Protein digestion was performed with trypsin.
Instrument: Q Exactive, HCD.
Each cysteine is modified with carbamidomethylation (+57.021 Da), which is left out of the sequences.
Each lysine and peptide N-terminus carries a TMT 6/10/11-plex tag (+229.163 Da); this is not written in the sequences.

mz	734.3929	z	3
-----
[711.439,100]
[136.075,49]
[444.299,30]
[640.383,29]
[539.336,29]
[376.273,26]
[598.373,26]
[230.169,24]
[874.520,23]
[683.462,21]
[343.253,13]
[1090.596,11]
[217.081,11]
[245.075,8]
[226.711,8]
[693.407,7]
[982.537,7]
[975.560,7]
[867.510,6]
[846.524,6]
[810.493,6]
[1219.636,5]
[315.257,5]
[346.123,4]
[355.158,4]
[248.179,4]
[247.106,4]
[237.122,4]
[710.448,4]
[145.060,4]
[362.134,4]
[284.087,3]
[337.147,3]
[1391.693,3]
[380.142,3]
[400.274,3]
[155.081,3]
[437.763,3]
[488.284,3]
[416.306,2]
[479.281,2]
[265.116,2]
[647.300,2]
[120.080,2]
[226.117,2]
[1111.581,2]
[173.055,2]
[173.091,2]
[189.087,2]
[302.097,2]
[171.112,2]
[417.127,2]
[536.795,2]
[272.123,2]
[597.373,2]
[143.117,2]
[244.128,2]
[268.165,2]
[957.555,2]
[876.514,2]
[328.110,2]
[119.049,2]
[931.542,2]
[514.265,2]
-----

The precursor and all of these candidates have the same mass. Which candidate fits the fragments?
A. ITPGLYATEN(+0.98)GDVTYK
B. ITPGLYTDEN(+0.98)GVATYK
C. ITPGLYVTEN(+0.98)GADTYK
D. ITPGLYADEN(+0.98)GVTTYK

B; ITPGLYTDEN(+0.98)GVATYK. Per candidate, the matched b and y ions number 8 for A, 15 for B, 8 for C and 8 for D.

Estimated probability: 0.99
Explained peaks:
mz,ion
376.273,y1
539.336,y2
640.383,y3
810.493,y5
867.510,y6
982.537,y7
1111.581,y8
343.253,b1
444.299,b2
598.373,b4
874.520,b6
975.560,b7
1090.596,b8
1219.636,b9
1391.693,b11
693.407,y4-H2O
957.555,b7-H2O
315.257,a1
416.306,a2
846.524,a6
143.117,GL-CO internal
145.060,N(+0.98)G-CO internal
155.081,PG internal
171.112,GL internal
173.055,N(+0.98)G internal
173.091,AT internal
189.087,TD-CO internal
217.081,TD internal
237.122,YT-CO internal
245.075,DE internal
247.106,YT-H2O internal
265.116,YT internal
268.165,PGL internal
272.123,N(+0.98)GV internal
284.087,EN(+0.98)G-H2O internal
302.097,EN(+0.98)G internal
328.110,TDE-H2O internal
346.123,TDE internal
362.134,YTD-H2O internal
380.142,YTD internal
417.127,DEN(+0.98)G internal
647.300,PGLYTD internal
136.075,Imm-Y
230.169,cleaved tag